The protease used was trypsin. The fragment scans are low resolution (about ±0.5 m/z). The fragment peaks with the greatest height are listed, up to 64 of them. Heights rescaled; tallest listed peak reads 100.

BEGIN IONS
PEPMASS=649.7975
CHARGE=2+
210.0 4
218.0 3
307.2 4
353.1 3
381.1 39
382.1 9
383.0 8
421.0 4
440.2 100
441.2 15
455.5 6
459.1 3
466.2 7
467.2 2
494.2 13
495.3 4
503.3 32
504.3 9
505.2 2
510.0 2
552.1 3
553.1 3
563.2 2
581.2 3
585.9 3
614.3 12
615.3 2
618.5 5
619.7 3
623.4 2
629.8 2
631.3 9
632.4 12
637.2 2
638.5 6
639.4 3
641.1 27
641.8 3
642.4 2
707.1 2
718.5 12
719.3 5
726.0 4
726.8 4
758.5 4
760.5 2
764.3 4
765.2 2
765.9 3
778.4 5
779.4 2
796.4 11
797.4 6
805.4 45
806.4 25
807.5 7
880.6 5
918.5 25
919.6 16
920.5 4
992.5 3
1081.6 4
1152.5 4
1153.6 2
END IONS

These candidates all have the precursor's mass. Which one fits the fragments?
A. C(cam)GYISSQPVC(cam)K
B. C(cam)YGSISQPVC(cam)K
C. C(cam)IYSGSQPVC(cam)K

Which one? A, C(cam)GYISSQPVC(cam)K. In terms of matched b and y ions, the counts are 14 for A, 10 for B and 8 for C.

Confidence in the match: 99%
Annotated peaks:
307.2 y2
503.3 y4
631.3 y5
718.5 y6
805.4 y7
918.5 y8
1081.6 y9
218.0 b2
381.1 b3
494.2 b4
581.2 b5
796.4 b7
992.5 b9
1152.5 b10
614.3 y5-NH3
563.2 b5-H2O
778.4 b7-H2O
353.1 a3
466.2 a4
641.1 prec-H2O++
382.1 b3 M+1
495.3 b4 M+1
504.3 y4 M+1
615.3 y5-NH3 M+1
719.3 y6 M+1
797.4 b7 M+1
806.4 y7 M+1
919.6 y8 M+1
1153.6 b10 M+1